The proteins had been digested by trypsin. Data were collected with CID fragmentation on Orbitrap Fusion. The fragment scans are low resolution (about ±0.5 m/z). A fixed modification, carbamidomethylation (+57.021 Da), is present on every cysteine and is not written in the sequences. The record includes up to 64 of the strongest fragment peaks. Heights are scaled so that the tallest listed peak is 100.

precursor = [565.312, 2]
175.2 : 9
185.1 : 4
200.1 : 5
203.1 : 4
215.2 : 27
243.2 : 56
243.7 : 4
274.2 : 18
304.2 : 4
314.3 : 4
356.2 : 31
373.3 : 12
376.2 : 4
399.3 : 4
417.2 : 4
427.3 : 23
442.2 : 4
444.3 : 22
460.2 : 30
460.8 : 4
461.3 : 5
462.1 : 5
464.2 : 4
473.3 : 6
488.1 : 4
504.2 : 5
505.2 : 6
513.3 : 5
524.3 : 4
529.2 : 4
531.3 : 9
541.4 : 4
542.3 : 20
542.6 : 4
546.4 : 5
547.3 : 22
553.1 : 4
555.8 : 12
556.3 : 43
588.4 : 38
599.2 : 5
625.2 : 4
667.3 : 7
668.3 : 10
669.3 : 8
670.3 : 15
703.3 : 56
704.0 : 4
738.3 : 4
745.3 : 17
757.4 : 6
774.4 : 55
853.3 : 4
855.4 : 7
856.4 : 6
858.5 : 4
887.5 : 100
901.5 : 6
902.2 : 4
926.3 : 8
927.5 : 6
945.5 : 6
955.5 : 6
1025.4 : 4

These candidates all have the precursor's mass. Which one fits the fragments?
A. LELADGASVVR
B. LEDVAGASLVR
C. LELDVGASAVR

Choice A (LELADGASVVR). Matched fragment ions of the b and y series: 19 for A, 7 for B and 9 for C.

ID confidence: very strong
Interpreted peaks:
m/z 175.2: y1+
m/z 274.2: y2+
m/z 373.3: y3+
m/z 460.2: y4+
m/z 531.3: y5+
m/z 588.4: y6+
m/z 703.3: y7+
m/z 774.4: y8+
m/z 887.5: y9+
m/z 444.3: y9++
m/z 243.2: b2+
m/z 356.2: b3+
m/z 427.3: b4+
m/z 542.3: b5+
m/z 599.2: b6+
m/z 670.3: b7+
m/z 856.4: b9+
m/z 955.5: b10+
m/z 442.2: y4-H2O+
m/z 513.3: y5-H2O+
m/z 524.3: b5-H2O+
m/z 215.2: a2+
m/z 399.3: a4+
m/z 556.3: prec-H2O++